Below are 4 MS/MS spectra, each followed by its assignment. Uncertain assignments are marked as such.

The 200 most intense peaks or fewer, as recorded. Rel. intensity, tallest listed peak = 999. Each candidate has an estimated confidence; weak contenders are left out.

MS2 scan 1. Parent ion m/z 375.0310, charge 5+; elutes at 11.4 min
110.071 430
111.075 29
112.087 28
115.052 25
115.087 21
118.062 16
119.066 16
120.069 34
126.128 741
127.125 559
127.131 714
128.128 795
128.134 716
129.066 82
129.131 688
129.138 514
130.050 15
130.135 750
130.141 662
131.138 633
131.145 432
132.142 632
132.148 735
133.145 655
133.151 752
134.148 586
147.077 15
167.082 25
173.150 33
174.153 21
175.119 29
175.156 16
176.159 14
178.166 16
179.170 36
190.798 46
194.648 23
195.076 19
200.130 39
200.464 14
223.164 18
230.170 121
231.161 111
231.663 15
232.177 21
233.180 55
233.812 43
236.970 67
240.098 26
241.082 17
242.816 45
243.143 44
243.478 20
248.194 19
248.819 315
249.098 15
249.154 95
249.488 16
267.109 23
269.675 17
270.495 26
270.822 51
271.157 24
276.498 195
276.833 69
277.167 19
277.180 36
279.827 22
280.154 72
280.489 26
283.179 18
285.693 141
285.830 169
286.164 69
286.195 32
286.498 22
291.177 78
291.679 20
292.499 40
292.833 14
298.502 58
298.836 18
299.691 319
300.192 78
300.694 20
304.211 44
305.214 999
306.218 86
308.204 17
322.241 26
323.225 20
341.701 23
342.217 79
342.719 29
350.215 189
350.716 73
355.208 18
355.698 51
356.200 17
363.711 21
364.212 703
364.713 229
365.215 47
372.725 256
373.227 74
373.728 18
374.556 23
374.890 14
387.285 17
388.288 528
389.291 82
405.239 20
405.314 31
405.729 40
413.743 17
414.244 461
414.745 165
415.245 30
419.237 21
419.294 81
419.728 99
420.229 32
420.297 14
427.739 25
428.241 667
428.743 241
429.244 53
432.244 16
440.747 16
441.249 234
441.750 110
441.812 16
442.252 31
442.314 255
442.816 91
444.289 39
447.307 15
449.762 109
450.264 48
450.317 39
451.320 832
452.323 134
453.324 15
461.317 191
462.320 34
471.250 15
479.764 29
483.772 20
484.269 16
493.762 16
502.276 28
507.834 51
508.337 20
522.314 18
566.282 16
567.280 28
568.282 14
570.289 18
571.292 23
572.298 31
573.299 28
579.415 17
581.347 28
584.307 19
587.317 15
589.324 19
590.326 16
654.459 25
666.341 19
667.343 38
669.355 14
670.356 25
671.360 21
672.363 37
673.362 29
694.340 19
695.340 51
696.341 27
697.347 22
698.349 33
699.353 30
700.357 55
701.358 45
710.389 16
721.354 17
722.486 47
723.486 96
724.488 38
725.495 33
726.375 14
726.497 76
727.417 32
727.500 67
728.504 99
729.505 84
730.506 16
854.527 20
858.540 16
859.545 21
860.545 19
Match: [TMTpro]-RHEQMK[TMTpro]K[TMTpro] isolated at M+2 (confidence 95%)
PTMs: a TMTpro tag on the N-terminus, a TMTpro tag on K6 and a TMTpro tag on K7; Matched intensity: 71%; Protein match: Septin-7 (SEPTIN7, Q16181); Location: 382-388; Protein's organism: Homo sapiens
Assigned peaks: whole tag at 305.214, y1 at 451.320, reporter at 128.128, reporter at 133.151, reporter at 130.135, reporter at 126.128, reporter at 132.148, reporter at 128.134, reporter at 127.131, b3++ at 364.212, reporter at 129.131, b4++ at 428.241, reporter at 130.141, reporter at 133.145, reporter at 131.138, reporter at 132.142, reporter at 134.148, reporter at 127.125, reporter at 129.138, reporter at 131.145, immonium H at 110.071, b2++ at 299.691, y2++ at 442.314, b4++ isotope at 428.743, b3++ isotope at 364.713, b1 at 461.317, b4+++ at 285.830, y1 isotope at 452.323, b1++ at 231.161, b4-NH3++ at 419.728, y2++ isotope at 442.816, whole tag isotope at 306.218, b2-NH3++ at 291.177, b2++ isotope at 300.192, b4+++ isotope at 286.164, b4++ 2nd isotope at 429.244, y3++ at 507.834, b3-NH3++ at 355.698, b3++ 2nd isotope at 365.215, b3+++ at 243.143, b2+++ at 200.130, b1 isotope at 462.320, b3 at 727.417, b4-NH3++ isotope at 420.229, immonium H isotope at 111.075, b2-NH3 at 581.347, immonium R-NH3 at 112.087, internal HE at 267.109, b4+++ 2nd isotope at 286.498, b4-H2O++ at 419.237, b2++ 2nd isotope at 300.694, b3+++ isotope at 243.478, b2-NH3++ isotope at 291.679, y3++ isotope at 508.337, b3-H2O++ at 355.208, b3-NH3++ isotope at 356.200, b3-NH3 at 710.389, b5++ at 493.762, b1++ isotope at 231.663, internal HE-H2O at 249.098, y1 2nd isotope at 453.324, b2+++ isotope at 200.464

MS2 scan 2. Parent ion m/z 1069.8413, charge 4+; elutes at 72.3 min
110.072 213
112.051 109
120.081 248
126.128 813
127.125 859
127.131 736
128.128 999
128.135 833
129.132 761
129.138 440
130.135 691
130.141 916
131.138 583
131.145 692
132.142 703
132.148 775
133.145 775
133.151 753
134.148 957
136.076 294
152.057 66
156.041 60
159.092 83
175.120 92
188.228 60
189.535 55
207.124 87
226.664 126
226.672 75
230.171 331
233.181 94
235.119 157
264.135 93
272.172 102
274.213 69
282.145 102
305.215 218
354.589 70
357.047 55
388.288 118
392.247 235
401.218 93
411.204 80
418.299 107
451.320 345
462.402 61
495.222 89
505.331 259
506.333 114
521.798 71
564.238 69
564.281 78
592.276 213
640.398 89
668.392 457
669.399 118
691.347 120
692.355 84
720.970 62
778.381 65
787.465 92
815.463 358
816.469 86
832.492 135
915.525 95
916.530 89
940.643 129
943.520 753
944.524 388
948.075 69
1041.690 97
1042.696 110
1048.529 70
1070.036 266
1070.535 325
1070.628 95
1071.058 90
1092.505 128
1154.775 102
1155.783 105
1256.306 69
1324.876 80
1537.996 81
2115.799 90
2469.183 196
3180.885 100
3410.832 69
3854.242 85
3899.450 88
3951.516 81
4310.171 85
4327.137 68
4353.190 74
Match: [TMTpro]-SIYFQPPSFYVSAQDLPHIEN[Deamidated]GGVAVLTGK[TMTpro]K[TMTpro] (confidence 85%)
PTMs: a TMTpro tag on the N-terminus, deamidation on N21, a TMTpro tag on K30 and a TMTpro tag on K31; Precursor mass error: -0.9 ppm; Matched intensity: 81%; Protein match: Apoptosis-inducing factor 1, mitochondrial (AIFM1, O95831); Location: 202-232; Protein's organism: Homo sapiens
Assigned peaks: reporter at 128.128, reporter at 134.148, reporter at 130.141, reporter at 127.125, reporter at 128.135, reporter at 126.128, reporter at 132.148, reporter at 133.145, reporter at 129.132, reporter at 133.151, b5 at 943.520, reporter at 127.131, reporter at 132.142, reporter at 131.145, reporter at 130.135, reporter at 131.138, b3 at 668.392, reporter at 129.138, b5 isotope at 944.524, b4 at 815.463, y1 at 451.320, immonium Y at 136.076, b2 at 505.331, immonium F at 120.081, b1 at 392.247, whole tag at 305.215, internal PPSFY at 592.276, immonium H at 110.072, internal PH at 235.119, y3 at 940.643, internal PPSFYV at 691.347, b3 isotope at 669.399, b2 isotope at 506.333, y4 isotope at 1042.696, y5 isotope at 1155.783, internal PPS at 282.145, y5 at 1154.775, y4 at 1041.690, a5 at 915.525, internal PPS-H2O at 264.135, a4 at 787.465, internal PSFY at 495.222, a5 isotope at 916.530, a3 at 640.398, internal PH-CO at 207.124, b4 isotope at 816.469, internal PPSFYV isotope at 692.355, y10 at 1537.996, y7 at 1324.876, y13++ at 948.075

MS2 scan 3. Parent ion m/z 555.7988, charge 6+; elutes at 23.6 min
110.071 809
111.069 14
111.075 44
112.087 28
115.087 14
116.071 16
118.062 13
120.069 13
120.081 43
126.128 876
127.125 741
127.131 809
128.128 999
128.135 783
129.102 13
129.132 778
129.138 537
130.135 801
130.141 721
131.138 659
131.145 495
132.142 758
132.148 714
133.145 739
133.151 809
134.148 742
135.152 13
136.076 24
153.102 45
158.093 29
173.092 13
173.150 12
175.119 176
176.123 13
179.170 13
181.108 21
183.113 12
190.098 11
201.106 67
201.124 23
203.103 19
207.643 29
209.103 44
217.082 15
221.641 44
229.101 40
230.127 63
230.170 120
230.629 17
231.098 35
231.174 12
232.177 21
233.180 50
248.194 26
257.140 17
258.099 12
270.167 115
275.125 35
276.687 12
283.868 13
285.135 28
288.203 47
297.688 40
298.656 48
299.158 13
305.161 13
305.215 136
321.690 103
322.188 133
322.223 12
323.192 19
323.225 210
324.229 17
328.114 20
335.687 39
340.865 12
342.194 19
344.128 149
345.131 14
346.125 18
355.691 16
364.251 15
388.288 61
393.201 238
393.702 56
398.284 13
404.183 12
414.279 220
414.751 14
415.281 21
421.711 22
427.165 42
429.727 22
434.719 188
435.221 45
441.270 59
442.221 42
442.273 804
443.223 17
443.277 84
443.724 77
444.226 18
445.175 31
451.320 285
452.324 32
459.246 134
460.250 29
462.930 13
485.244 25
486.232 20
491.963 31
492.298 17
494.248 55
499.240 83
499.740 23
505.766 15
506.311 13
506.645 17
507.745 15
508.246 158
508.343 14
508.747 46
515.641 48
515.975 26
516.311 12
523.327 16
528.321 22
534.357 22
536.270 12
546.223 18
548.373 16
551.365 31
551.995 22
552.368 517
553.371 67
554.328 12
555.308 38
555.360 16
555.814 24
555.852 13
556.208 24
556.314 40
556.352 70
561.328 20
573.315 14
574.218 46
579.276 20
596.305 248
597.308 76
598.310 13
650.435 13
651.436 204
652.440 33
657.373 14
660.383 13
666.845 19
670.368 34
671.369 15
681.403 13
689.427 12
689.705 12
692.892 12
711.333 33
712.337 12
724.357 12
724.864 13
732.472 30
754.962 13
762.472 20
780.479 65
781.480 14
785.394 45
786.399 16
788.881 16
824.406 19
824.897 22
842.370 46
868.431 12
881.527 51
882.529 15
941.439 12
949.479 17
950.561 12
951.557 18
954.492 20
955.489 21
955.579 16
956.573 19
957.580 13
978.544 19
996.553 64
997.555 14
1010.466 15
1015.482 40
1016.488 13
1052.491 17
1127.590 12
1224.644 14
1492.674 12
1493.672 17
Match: [TMTpro]-CSTSFISSSK[TMTpro]TVVQSCGHSLETK[TMTpro] isolated at M+1 (confidence 40%)
Assigned peaks: reporter at 128.128, reporter at 126.128, reporter at 127.131, immonium H at 110.071, reporter at 133.151, reporter at 130.135, reporter at 128.135, reporter at 129.132, reporter at 132.142, reporter at 134.148, reporter at 127.125, reporter at 133.145, reporter at 130.141, reporter at 132.148, reporter at 131.138, reporter at 129.138, y2 at 552.368, reporter at 131.145, y1 at 451.320, b3 at 596.305, whole tag at 305.215, b3 isotope at 597.308, y2 isotope at 553.371, y5++ at 441.270, y5 at 881.527, internal SFIS at 435.221, immonium H isotope at 111.075, immonium F at 120.081, y1 isotope at 452.324, y2-H2O at 534.357, y5 isotope at 882.529, b3 2nd isotope at 598.310, reporter at 135.152, b16++ at 1127.590, y2++ at 276.687

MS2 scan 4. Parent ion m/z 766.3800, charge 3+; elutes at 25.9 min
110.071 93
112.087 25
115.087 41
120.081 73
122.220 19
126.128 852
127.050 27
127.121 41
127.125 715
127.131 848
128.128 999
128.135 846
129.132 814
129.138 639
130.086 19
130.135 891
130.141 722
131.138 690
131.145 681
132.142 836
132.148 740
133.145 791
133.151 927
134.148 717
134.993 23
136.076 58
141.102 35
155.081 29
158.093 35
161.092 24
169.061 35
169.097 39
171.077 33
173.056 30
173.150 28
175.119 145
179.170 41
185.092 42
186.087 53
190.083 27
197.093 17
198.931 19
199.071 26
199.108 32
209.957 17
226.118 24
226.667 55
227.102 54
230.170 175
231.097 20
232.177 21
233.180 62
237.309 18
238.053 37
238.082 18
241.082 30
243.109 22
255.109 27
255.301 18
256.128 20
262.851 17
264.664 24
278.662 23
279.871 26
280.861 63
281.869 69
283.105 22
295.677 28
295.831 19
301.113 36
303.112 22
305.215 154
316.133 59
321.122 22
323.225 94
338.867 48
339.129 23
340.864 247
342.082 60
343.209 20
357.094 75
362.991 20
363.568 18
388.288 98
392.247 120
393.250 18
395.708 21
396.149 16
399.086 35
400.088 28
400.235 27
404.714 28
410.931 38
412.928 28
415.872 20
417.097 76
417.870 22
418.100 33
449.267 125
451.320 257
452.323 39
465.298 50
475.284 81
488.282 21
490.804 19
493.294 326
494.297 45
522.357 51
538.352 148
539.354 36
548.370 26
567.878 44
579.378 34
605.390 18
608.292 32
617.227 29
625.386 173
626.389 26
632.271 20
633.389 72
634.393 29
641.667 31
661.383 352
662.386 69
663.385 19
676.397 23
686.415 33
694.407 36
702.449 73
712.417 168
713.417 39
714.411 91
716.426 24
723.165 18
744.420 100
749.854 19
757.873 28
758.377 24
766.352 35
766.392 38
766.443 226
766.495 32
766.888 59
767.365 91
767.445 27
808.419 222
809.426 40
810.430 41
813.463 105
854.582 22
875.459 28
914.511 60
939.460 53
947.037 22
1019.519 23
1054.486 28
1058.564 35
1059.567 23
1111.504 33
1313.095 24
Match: [TMTpro]-STPAM[Oxidation]MN[Deamidated]GQGSTTSSSK[TMTpro] (confidence 90%)
PTMs: a TMTpro tag on the N-terminus, oxidation on M5, deamidation on N7 and a TMTpro tag on K17; Precursor mass error: +0.4 ppm; Matched intensity: 78%; Protein match: Zinc finger protein AEBP2 (AEBP2, Q6ZN18); Location: 241-257; Protein's organism: Homo sapiens
Assigned peaks: reporter at 128.128, reporter at 133.151, reporter at 130.135, reporter at 126.128, reporter at 127.131, reporter at 128.135, reporter at 132.142, reporter at 129.132, reporter at 133.145, reporter at 132.148, reporter at 130.141, reporter at 134.148, reporter at 127.125, reporter at 131.138, reporter at 131.145, reporter at 129.138, b4 at 661.383, b2 at 493.294, y1 at 451.320, b5 at 808.419, y3 at 625.386, y4 at 712.417, whole tag at 305.215, y2 at 538.352, b1 at 392.247, y5 at 813.463, b5-CH4SO at 744.420, b2-H2O at 475.284, a4 at 633.389, b4 isotope at 662.386, y6 at 914.511, internal PAM[Oxidation] at 316.133, b6 at 939.460, a2 at 465.298, b2 isotope at 494.297, b5 2nd isotope at 810.430, reporter at 127.121, b5 isotope at 809.426, y4 isotope at 713.417, y1 isotope at 452.323, internal N[Deamidated]GQ at 301.113, y4-H2O at 694.407, y2 isotope at 539.354, y8 at 1058.564, b8 at 1111.504, a4 isotope at 634.393, b6-CH4SO at 875.459, b7 at 1054.486, y3 isotope at 626.389, y8 isotope at 1059.567, internal GQG at 243.109, b4 2nd isotope at 663.385, b1 isotope at 393.250

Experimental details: The sample is from Homo sapiens. Conditions of this sample: strain: LNCaP; material: nuclear lysate. Peptides were produced with trypsin as the protease. For these measurements the instrument was Orbitrap Exploris 480 and fragmentation was done by HCD.